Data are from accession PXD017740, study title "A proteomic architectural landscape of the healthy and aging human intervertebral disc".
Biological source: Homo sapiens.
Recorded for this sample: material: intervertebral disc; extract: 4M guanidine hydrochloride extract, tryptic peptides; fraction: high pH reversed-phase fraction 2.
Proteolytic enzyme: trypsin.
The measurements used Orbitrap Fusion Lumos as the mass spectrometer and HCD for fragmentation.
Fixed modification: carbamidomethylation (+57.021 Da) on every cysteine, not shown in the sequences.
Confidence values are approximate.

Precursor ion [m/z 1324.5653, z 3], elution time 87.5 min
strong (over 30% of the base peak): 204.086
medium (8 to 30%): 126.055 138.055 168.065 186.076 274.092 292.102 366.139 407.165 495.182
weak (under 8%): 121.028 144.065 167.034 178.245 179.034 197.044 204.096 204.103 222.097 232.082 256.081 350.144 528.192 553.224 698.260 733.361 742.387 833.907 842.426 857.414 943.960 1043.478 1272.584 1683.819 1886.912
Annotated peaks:
ion	m/z
y5	742.387
y6 +D	857.414
y8 +GE	1043.478
y10 +TQ	1272.584
ox HexNAc fragment	138.055
ox HexNAc fragment	144.065
ox HexNAc-2H2O	168.065
ox HexNAc-H2O	186.076
ox HexNAc	204.086
ox NeuAc-H2O	274.092
ox NeuAc	292.102
ox HexHexNAc	366.139
ox Hex2HexNAc	528.192
Y0++	842.426
Y1++	943.960
Y0	1683.819
Y1	1886.912
Top candidate: LANLTQGEDQYYLR with an N-glycan of about 2288 Da, composition not settled, probability 90%